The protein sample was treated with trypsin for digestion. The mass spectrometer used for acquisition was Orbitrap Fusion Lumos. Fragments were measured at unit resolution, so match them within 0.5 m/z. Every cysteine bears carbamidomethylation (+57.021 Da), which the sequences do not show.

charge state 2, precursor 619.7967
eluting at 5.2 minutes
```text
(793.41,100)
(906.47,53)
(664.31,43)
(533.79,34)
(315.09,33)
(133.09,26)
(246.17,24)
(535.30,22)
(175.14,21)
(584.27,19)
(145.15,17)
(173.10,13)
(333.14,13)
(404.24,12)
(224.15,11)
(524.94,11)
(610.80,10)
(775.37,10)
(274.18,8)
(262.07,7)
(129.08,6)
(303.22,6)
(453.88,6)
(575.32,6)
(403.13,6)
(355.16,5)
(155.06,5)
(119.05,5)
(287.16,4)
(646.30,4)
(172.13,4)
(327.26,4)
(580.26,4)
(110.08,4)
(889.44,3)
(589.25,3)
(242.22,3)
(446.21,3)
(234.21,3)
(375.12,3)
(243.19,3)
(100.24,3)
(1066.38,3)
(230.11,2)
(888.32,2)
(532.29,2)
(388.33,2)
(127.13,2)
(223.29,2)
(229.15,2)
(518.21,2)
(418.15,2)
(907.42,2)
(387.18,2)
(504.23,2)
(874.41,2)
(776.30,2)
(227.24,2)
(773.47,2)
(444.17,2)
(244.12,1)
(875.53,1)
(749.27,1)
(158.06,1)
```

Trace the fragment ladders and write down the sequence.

With m/z 619.7967 and charge 2+, the precursor has a neutral mass of 1237.579 Da.

y ladder, starting at 19.018 for water plus a proton, read from the C-terminus:
y1 175.14: +156.12 = R
y2 303.22: +128.08 = K/Q
y3 404.24: +101.02 = T
y4 535.30: +131.06 = M
y5 664.31: +129.01 = E
y6 793.41: +129.10 = E
y7 906.47: +113.06 = L/I
Step from the last y ion to MH+: 332.12 = an open gap

The b ladder begins at 1.007 (a proton) and is read from the N-terminus:
b2 173.10: +172.09 = perhaps A + T, or D + G (order unknown)
b3 333.14: +160.04 = C(+57.02)
b4 446.21: +113.07 = L/I
b5 575.32: +129.11 = E

Sequence with mass gaps: [gap 172.09]CLEEMT(K/Q)R. Read L as L or I.

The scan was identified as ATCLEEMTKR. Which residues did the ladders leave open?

Gap 172.09 -> AT (172.085)
Calculated mass 1237.579 Da; observed 1237.579 Da.

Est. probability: 99%
Annotation:
m/z 175.14: y1
m/z 303.22: y2
m/z 404.24: y3
m/z 535.30: y4
m/z 664.31: y5
m/z 793.41: y6
m/z 906.47: y7
m/z 453.88: y7²⁺
m/z 533.79: y8²⁺
m/z 584.27: y9²⁺
m/z 173.10: b2
m/z 333.14: b3
m/z 446.21: b4
m/z 575.32: b5
m/z 518.21: y4-NH3
m/z 646.30: y5-H2O
m/z 775.37: y6-H2O
m/z 889.44: y7-NH3
m/z 524.94: y8-H2O²⁺
m/z 155.06: b2-H2O
m/z 315.09: b3-H2O
m/z 145.15: a2
m/z 610.80: precursor-H2O²⁺
m/z 907.42: y7+i